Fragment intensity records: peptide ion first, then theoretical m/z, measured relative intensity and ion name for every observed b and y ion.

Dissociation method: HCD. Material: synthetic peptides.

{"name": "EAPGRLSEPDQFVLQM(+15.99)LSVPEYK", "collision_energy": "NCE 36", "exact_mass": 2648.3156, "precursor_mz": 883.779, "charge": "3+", "mz_values": [536.271, 310.176, 840.421, 1052.501, 664.318, 1180.559, 835.456, 635.340, 147.113, 722.372, 1327.628, 1426.696, 982.491, 711.378, 590.783, 1539.780, 201.087, 511.262, 1223.634, 439.219, 555.779], "intensity_values": [100, 40, 23, 21, 14, 13, 12, 11, 10, 10, 10, 9, 8, 7, 6, 6, 5, 5, 5, 4, 4], "ann": ["y4", "y2", "b8", "b10", "b12^2+", "b11", "y7", "y5", "y1", "y6", "b12", "b13", "y8", "b7", "b11^2+", "b14", "b2", "b5", "y10", "y3", "y9^2+"]}

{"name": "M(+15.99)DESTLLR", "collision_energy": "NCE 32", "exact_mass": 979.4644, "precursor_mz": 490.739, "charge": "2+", "mz_values": [589.367, 718.409, 263.070, 833.436, 502.335, 175.119, 401.287, 288.203, 392.112, 251.671, 479.144], "intensity_values": [100, 56, 44, 40, 39, 37, 30, 29, 22, 2, 2], "ann": ["y5", "y6", "b2", "y7", "y4", "y1", "y3", "y2", "b3", "y4^2+", "b4"]}

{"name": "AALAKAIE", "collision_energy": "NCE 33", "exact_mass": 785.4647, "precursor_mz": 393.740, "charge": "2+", "mz_values": [531.314, 143.081, 148.060, 460.277, 644.398, 256.166, 455.298, 526.335, 261.145, 327.203, 715.435, 332.182, 322.703, 639.419], "intensity_values": [100, 69, 62, 59, 32, 27, 27, 24, 13, 11, 7, 6, 5, 3], "ann": ["y5", "b2", "y1", "y4", "y6", "b3", "b5", "b6", "y2", "b4", "y7", "y3", "y6^2+", "b7"]}

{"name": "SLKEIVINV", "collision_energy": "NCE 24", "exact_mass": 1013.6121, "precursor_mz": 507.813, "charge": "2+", "mz_values": [670.413, 783.497, 232.129, 897.540, 571.345, 118.086, 345.213, 449.274, 814.503, 201.123, 392.252, 444.282, 458.261, 335.710, 329.218], "intensity_values": [100, 87, 86, 29, 28, 21, 17, 15, 14, 11, 8, 6, 5, 4, 2], "ann": ["b6", "b7", "y2", "b8", "b5", "y1", "y3", "b8^2+", "y7", "b2", "b7^2+", "y4", "b4", "b6^2+", "b3"]}

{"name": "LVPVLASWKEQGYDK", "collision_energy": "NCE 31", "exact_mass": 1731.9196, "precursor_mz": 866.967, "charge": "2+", "mz_values": [760.891, 867.421, 1211.569, 1140.532, 662.830, 1324.653, 310.213, 1520.774, 213.160, 739.326, 1053.500, 147.113, 262.140, 606.288, 712.364, 810.425, 482.225, 1423.722, 570.770, 610.283], "intensity_values": [100, 68, 17, 15, 14, 14, 12, 11, 6, 6, 6, 5, 4, 4, 4, 3, 2, 2, 1, 1], "ann": ["y13^2+", "y7", "y10", "y9", "y11^2+", "y11", "b3", "y13", "b2", "y6", "y8", "y1", "y2", "y10^2+", "y12^2+", "y14^2+", "y4", "y12", "y9^2+", "y5"]}

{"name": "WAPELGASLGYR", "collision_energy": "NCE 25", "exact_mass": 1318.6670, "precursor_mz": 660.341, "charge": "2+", "mz_values": [531.783, 1062.558, 723.378, 836.462, 258.124, 567.301, 595.320, 965.505, 597.303, 666.357, 1133.595, 395.204], "intensity_values": [100, 23, 12, 10, 8, 3, 3, 3, 2, 2, 2, 1], "ann": ["y10^2+", "y10", "y7", "y8", "b2", "y11^2+", "y5", "y9", "b5", "y6", "y11", "y3"]}

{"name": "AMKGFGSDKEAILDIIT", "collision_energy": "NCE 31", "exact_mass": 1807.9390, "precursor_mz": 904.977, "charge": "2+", "mz_values": [732.364, 788.906, 618.308, 674.850, 1235.609, 233.150, 1463.720, 845.448, 535.270, 561.766, 1122.525, 1348.693, 388.201, 1576.804, 592.291, 794.350, 1051.488, 203.085, 922.445, 331.180, 526.247, 679.323, 1478.774], "intensity_values": [100, 41, 20, 15, 12, 9, 9, 8, 7, 7, 7, 7, 5, 5, 4, 4, 4, 3, 3, 2, 2, 1, 1], "ann": ["b14^2+", "b15^2+", "b12^2+", "b13^2+", "b12", "y2", "b14", "b16^2+", "b5", "b11^2+", "b11", "b13", "b4", "b15", "b6", "b8", "b10", "b2", "b9", "b3", "b10^2+", "b7", "y14"]}

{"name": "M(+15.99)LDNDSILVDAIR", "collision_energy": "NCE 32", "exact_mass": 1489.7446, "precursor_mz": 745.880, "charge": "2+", "mz_values": [686.420, 1230.632, 359.240, 474.267, 886.536, 573.336, 261.127, 1115.605, 799.504, 1001.563, 376.154, 175.119, 605.224, 288.203, 490.197, 1343.717, 692.256, 805.340], "intensity_values": [100, 64, 58, 58, 57, 56, 55, 40, 34, 31, 30, 25, 11, 8, 7, 7, 4, 3], "ann": ["y6", "y11", "y3", "y4", "y8", "y5", "b2", "y10", "y7", "y9", "b3", "y1", "b5", "y2", "b4", "y12", "b6", "b7"]}

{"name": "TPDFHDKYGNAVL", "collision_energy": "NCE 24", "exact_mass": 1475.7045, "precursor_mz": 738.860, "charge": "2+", "mz_values": [673.312, 623.778, 639.809, 688.336, 582.296, 1016.516, 1246.549, 314.135, 588.259, 598.262, 879.457, 461.203, 713.289, 764.430, 1004.447, 231.170, 841.384, 1163.584, 1278.611, 132.102, 199.108, 302.207], "intensity_values": [100, 38, 11, 8, 6, 6, 5, 4, 4, 4, 4, 3, 3, 3, 3, 2, 2, 2, 2, 1, 1, 1], "ann": ["b12^2+", "b11^2+", "y11^2+", "y12^2+", "y10^2+", "y9", "b11", "b3", "b10^2+", "b5", "y8", "b4", "b6", "y7", "b8", "y2", "b7", "y10", "y11", "y1", "b2", "y3"]}

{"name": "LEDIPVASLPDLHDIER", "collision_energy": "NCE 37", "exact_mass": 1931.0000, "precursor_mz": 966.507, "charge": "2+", "mz_values": [358.161, 994.495, 782.416, 243.134, 1461.770, 417.246, 1265.648, 1194.611, 175.119, 532.273, 669.331, 1107.579, 497.751, 1364.717, 304.162, 897.442, 554.293, 471.245, 568.298], "intensity_values": [100, 59, 54, 41, 40, 31, 21, 17, 15, 9, 9, 8, 7, 6, 4, 4, 3, 2, 1], "ann": ["b3", "y8", "y6", "b2", "y13", "y3", "y11", "y10", "y1", "y4", "y5", "y9", "y8^2+", "y12", "y2", "y7", "y9^2+", "b4", "b5"]}

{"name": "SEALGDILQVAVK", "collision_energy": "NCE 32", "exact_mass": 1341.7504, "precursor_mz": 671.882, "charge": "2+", "mz_values": [288.119, 942.562, 217.082, 657.429, 1055.646, 1126.683, 885.540, 317.218, 770.513, 416.287, 544.345, 147.113, 246.181, 401.203, 573.251, 528.327, 686.336, 458.225], "intensity_values": [100, 83, 82, 22, 22, 18, 15, 13, 13, 12, 12, 9, 7, 7, 4, 2, 2, 1], "ann": ["b3", "y9", "b2", "y6", "y10", "y11", "y8", "y3", "y7", "y4", "y5", "y1", "y2", "b4", "b6", "y10^2+", "b7", "b5"]}

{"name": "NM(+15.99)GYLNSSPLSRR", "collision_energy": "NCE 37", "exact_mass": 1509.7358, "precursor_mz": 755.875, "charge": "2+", "mz_values": [175.119, 625.336, 262.086, 401.730, 319.107, 802.453, 916.496, 628.389, 1029.580, 458.752, 482.170, 596.825, 418.252], "intensity_values": [100, 40, 37, 28, 22, 22, 22, 18, 14, 8, 8, 6, 4], "ann": ["y1", "y11^2+", "b2", "y7^2+", "b3", "y7", "y8", "y5", "y9", "y8^2+", "b4", "y10^2+", "y3"]}